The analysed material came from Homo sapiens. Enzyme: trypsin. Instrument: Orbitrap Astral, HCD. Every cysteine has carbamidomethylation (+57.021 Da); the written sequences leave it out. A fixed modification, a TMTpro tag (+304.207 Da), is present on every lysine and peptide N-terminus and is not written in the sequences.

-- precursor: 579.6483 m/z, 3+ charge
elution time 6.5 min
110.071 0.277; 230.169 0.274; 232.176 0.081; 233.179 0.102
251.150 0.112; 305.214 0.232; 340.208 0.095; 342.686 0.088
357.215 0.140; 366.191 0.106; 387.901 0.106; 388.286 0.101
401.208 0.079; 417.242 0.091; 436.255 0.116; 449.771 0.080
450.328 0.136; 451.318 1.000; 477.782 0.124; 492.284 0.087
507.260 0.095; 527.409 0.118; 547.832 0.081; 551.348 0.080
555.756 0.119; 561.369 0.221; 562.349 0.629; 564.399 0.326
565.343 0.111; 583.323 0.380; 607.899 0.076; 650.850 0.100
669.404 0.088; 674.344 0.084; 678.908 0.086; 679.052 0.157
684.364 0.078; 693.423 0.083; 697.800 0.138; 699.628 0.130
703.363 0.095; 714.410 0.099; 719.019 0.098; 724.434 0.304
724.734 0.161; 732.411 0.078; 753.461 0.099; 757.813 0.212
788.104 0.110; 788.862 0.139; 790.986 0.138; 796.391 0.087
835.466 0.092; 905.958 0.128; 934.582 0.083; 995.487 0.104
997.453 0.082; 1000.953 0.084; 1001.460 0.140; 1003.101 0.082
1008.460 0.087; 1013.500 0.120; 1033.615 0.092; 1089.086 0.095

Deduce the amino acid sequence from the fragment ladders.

The precursor has m/z 579.6483 and charge 3+, which gives a neutral mass of 1735.923 Da.

The y-ion series, read from the C-terminus, with a start of 19.018 (water plus a proton):
y1 451.318: +432.300 = K(+304.21)
y2 564.399: +113.081 = L/I
y3 724.434: +160.035 = C(+57.02)
Subtracting the last y ion from MH+: 1012.50 = a gap that this step does not resolve

From a start of one proton (1.007), the b ions read from the N-terminal end:
b1 436.255: +435.248 = M with the terminal +304.21
b2 583.323: +147.068 = F
b3 684.364: +101.041 = T
b ion 1013.500: +329.136 = a gap that this step does not resolve
From the final b ion to the whole peptide (MH+ minus water): 705.42 = a gap that this step does not resolve

Sequence with mass gaps: MFT<gap 329.136>CLK. Leu and Ile weigh the same, so both are written L.

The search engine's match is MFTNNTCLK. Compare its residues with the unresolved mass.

329.136 Da is NNT, whose residues add up to 329.134.
Total: 1735.925 Da calculated, 1735.923 Da from the precursor.

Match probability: 99%
Peaks accounted for: [(451.318, "y_1"), (583.323, "b_2"), (564.399, "y_2"), (724.434, "y_3"), (305.214, "tag ion"), (1013.500, "b_6"), (436.255, "b_1"), (995.487, "b_6-18"), (684.364, "b_3")]